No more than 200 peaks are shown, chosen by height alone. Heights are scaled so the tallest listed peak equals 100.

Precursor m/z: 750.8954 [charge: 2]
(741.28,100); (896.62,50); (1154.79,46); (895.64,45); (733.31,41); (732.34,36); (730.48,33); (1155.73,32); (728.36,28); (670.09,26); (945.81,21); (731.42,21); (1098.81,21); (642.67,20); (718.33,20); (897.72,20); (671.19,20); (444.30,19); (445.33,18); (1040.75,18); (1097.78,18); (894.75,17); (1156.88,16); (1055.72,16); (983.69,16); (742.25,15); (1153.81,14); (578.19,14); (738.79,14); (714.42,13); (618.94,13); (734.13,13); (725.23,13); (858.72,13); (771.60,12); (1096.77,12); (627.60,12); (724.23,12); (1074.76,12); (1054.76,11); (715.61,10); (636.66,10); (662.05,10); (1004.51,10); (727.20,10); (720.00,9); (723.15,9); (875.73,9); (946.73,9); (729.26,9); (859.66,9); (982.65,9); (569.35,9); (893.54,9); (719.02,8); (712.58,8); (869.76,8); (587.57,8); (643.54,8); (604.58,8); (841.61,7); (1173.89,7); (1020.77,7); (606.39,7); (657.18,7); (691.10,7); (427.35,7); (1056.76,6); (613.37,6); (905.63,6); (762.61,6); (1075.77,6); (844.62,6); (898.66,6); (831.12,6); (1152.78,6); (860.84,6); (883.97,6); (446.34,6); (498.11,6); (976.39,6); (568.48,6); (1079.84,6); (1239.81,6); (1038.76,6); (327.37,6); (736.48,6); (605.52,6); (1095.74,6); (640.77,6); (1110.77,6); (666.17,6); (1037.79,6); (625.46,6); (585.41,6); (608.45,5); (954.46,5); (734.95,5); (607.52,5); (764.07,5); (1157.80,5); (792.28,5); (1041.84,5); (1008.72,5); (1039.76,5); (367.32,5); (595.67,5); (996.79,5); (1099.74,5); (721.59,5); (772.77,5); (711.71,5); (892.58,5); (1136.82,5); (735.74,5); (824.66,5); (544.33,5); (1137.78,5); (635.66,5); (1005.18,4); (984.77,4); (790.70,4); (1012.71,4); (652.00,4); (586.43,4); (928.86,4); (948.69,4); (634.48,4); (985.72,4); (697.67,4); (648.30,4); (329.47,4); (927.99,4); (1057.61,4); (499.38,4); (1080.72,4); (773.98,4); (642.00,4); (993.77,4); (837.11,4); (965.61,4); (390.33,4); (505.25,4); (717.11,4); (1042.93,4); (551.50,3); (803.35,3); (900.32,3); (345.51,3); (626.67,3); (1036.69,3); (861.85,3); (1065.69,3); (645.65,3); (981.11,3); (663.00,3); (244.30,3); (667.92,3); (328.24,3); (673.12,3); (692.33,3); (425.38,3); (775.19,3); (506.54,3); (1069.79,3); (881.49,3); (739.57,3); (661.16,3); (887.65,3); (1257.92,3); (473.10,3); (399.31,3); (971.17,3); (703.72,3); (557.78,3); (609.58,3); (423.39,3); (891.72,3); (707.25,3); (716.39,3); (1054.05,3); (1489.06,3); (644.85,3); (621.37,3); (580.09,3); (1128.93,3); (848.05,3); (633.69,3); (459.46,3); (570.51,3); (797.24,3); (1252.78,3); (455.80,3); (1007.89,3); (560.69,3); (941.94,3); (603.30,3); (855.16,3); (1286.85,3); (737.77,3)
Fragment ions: y3 +TPK (345.51); y6 +PLS (642.67); y7 +E (771.60); y8 +S (858.72); y9 +S (945.81); y10 +E (1074.76); y11 +V (1173.89); y11++ (587.57); b7 (730.48); b10 +EPL (1069.79); b12 +ST (1257.92); b7-H2O (712.58); b12-H2O (1239.81); y7 isotope (772.77); y9 isotope (946.73); y10 isotope (1075.77)
Peptide: VVEVESSEPLSTPK
Match probability: 90%
PTMs: none
Molecular formula: C65H109N15O25
Calculated mass: 1499.7719 Da
Error: +2.9 ppm
Intensity explained: 10%
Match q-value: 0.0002
Order not fixed by the main ion series: V1-E3, P9-L10, P13-K14

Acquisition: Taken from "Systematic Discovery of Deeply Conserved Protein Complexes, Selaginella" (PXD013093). Sample: Selaginella moellendorffii. Proteolysis: trypsin. Mass spectrometer used: Orbitrap Fusion Lumos. Fragment tolerance: 0.5 m/z.